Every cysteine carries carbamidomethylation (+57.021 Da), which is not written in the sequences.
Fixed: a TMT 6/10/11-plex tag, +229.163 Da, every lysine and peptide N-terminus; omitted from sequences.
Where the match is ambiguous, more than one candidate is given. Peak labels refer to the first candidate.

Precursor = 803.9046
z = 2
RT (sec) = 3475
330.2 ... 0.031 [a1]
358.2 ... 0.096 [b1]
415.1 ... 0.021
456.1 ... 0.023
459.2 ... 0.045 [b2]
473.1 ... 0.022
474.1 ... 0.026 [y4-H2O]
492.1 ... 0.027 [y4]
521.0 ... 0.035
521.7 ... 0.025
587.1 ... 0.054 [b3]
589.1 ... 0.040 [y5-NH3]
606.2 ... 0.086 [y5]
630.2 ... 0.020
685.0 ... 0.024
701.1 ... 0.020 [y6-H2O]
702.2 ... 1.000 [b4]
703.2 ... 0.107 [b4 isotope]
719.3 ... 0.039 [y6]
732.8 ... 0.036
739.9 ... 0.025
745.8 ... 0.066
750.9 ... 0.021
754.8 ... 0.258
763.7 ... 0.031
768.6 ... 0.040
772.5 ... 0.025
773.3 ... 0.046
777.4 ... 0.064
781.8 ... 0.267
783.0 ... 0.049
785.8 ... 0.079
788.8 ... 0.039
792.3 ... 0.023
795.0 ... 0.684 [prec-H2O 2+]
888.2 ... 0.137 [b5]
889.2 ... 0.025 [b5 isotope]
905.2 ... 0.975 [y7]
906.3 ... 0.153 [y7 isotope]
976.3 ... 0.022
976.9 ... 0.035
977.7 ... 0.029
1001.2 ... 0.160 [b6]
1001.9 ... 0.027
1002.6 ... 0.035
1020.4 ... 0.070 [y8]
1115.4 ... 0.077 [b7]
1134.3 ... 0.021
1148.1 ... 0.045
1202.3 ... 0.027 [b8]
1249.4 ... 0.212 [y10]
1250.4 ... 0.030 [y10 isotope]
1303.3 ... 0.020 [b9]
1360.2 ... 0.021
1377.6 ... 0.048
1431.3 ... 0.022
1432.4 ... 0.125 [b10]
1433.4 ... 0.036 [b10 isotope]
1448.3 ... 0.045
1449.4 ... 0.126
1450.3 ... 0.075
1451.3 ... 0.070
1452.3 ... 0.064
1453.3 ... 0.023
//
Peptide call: QTQDWINSTER
P(correct): 0.99
Theoretical neutral mass: 1605.7950 Da; Error: -0.2 ppm; Intensity explained: 69%; Bond coverage: 10 of 10; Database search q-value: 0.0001; Observed mass: 1605.795 Da

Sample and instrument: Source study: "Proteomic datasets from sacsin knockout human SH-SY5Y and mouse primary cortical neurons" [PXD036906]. The sample was sourced from Mus musculus. Protease: trypsin. The peptide ions were fragmented by CID. Fragment masses are of low resolution, good to about 0.5 m/z.